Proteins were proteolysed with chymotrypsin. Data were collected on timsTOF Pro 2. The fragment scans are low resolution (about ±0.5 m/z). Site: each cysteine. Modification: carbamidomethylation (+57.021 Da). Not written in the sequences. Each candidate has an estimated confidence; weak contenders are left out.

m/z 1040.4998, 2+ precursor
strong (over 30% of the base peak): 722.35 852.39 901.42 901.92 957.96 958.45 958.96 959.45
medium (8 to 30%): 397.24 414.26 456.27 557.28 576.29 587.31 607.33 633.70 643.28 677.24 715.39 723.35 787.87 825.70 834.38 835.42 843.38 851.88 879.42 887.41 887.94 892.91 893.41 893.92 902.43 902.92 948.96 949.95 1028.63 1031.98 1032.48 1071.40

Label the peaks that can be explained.
607.33 (y6); 722.35 (y7); 835.42 (y8); 456.27 (b4); 587.31 (b5); 715.39 (b6); 901.42 (b17^2); 958.45 (b18^2); 723.35 (y7 isotope)

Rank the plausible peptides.
NIVEMKDENATLDGGDVLF
ID confidence: 99%

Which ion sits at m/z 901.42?
The peak at m/z 901.42 comes from b17^2, that is, the first 17 residues (NIVEMKDENATLDGGDV), charge 2+.